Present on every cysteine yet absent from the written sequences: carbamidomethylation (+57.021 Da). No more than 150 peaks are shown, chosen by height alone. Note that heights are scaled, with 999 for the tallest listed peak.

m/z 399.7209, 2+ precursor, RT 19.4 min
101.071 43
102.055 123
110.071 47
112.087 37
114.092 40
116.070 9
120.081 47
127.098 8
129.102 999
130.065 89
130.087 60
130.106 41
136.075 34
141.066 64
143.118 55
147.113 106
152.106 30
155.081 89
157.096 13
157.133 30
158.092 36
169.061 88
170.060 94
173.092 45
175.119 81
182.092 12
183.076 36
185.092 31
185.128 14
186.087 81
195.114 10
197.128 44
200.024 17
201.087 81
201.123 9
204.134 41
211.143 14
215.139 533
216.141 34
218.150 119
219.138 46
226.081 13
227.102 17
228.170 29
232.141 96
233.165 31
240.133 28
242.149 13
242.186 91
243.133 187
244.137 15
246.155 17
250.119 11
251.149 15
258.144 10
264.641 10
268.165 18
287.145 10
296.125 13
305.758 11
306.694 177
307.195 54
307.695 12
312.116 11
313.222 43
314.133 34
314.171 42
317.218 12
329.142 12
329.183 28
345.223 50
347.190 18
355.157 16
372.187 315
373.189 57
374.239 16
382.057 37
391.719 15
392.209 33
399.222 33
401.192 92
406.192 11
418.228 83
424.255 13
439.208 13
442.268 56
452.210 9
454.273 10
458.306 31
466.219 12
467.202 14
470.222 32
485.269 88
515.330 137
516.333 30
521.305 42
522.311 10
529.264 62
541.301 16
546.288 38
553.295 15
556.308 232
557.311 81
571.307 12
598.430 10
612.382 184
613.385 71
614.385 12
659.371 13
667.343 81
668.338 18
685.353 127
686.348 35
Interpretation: IEALNE(-18.01)K
Confidence in the match: fairly confident
Elemental formula: C35H59N9O12; Theoretical neutral mass: 797.4283 Da; Precursor error: -1.3 ppm; Bond coverage: 6 of 6; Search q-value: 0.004
Annotated peaks: 147.113 is y1; 258.144 is y2; 372.187 is y3; 485.269 is y4; 556.308 is y5; 685.353 is y6; 243.133 is b2; 314.171 is b3; 541.301 is b5; 129.102 is y1-H2O; 130.087 is y1-NH3; 240.133 is y2-H2O; 355.157 is y3-NH3; 667.343 is y6-H2O; 215.139 is a2; 102.055 is Imm-E; 130.106 is y1-H2O+i; 216.141 is a2+i; 244.137 is b2+i; 373.189 is y3+i; 557.311 is y5+i

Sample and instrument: Sample source (organism): Homo sapiens. The sample: material: HDL from plasma; clinical group: healthy control (potential kidney donor). Protease: trypsin. Which instrument? Q Exactive.